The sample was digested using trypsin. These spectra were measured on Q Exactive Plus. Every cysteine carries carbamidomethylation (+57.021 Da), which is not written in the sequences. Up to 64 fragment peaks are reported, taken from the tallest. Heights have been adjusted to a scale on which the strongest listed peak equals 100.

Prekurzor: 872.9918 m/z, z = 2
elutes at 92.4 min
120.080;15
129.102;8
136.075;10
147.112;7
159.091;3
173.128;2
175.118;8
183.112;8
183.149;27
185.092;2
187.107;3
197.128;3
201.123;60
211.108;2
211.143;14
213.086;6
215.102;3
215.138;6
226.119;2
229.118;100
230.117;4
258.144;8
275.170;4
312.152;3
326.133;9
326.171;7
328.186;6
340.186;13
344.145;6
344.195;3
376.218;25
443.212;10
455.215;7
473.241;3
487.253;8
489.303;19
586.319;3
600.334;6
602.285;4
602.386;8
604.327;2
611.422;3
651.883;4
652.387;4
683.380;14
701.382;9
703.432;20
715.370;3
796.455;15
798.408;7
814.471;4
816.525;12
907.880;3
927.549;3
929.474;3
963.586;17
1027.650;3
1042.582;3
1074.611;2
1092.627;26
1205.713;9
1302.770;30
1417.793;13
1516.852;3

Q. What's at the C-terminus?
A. Lysine (K)

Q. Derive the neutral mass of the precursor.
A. Mass (neutral) 1743.969 Da, computed as (m/z − 1.00728) × 2.

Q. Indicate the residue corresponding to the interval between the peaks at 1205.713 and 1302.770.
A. The observed gap, 97.057, agrees with the residue mass of proline (P), 97.053.

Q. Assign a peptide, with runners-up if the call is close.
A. VEVDPIEFLTIITQK, probability 0.99

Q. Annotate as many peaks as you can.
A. immonium F = 120.080; y1-H2O = 129.102; y1 = 147.112; int. PI-CO = 183.149; int. DP-CO = 185.092; int. VD-CO = 187.107; int. LT-H2O = 197.128; a2 = 201.123; b2-H2O = 211.108; int. PI = 211.143; int. DP = 213.086; int. VD = 215.102; int. LT = 215.138; b2 = 229.118; y2-NH3 = 258.144; y2 = 275.170; int. VDP = 312.152; int. EVD-H2O = 326.133; int. DPI = 326.171; b3 = 328.186; int. PIE = 340.186; int. EVD = 344.145; y3 = 376.218; b4 = 443.212; int. DPIE = 455.215; int. PIEF = 487.253; y4 = 489.303; int. PIEFL = 600.334; y5 = 602.386; y11^2 = 651.883; y11^2 iso1 = 652.387; int. PIEFLT = 701.382; y6 = 703.432; y7 = 816.525; y8 = 963.586; y9-H2O = 1074.611; y9 = 1092.627; y10 = 1205.713; y11 = 1302.770; y12 = 1417.793; y13 = 1516.852

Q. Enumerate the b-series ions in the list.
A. b2, b3 and b4.